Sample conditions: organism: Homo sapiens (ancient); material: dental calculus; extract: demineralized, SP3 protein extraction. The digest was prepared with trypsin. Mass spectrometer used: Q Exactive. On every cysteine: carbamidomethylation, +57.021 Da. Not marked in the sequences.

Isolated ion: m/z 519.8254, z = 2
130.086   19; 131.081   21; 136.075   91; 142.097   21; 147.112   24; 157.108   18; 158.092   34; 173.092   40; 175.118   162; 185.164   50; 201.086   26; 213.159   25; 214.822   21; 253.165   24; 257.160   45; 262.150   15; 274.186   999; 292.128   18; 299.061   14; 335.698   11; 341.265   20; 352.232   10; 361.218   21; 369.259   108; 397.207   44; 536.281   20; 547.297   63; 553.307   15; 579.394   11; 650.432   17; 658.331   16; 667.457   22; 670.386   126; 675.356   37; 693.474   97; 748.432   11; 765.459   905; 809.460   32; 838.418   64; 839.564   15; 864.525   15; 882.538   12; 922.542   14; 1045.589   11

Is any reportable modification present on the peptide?
Modifications to report: none.

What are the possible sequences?
1. VLRPLADVR: almost certain

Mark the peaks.
* 274.186 = y2
* 765.459 = b7
* 175.118 = y1
* 670.386 = y6
* 369.259 = b3
* 185.164 = a2
* 257.160 = y2-NH3
* 397.207 = internal PLAD
* 158.092 = y1-NH3
* 809.460 = y7-NH3
* 213.159 = b2
* 341.265 = a3
* 157.108 = y1-H2O
* 650.432 = b6
* 864.525 = b8
* 922.542 = y8-NH3
* 748.432 = b7-NH3
* 335.698 = y6²⁺
* 579.394 = b5
* 352.232 = b3-NH3

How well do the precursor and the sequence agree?
The error is +1.6 ppm relative to the theoretical m/z of 519.8246.

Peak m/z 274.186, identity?
At m/z 274.186: y2, corresponding to the last 2 residues (VR), charge 1+.

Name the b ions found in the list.
b2, b3, b5, b6, b7 and b8.